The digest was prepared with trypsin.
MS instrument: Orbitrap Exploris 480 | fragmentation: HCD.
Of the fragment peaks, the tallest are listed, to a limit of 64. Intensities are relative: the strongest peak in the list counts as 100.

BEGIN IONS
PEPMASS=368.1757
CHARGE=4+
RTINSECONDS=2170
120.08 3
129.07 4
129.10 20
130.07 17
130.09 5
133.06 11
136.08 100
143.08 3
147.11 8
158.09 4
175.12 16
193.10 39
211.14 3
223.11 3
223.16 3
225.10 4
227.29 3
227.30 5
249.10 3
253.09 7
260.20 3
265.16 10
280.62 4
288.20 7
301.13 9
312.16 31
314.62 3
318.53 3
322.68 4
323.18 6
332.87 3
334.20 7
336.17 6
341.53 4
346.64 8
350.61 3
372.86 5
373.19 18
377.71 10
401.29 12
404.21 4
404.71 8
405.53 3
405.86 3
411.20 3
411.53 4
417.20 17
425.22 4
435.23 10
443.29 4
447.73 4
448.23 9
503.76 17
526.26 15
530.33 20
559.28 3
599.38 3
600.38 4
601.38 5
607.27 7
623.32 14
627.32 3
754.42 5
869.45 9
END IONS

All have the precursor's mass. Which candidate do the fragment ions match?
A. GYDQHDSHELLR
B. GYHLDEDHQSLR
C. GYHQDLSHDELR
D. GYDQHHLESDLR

GYDQHDSHELLR, listed as A. Looking at matched b and y ions, we get 12 for A, 3 for B, 5 for C and 7 for D.

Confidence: confident
Fragment annotation: 136.08 = immonium Y, 158.09 = y1-NH3, 175.12 = y1, 193.10 = a2, 225.10 = internal-SH, 253.09 = internal-HD, 288.20 = y2, 334.20 = y5^2+, 336.17 = y8^3+, 377.71 = y6^2+, 401.29 = y3, 417.20 = y10^3+, 435.23 = y7^2+, 503.76 = y8^2+, 530.33 = y4, 559.28 = y9-NH3^2+, 754.42 = y6, 869.45 = y7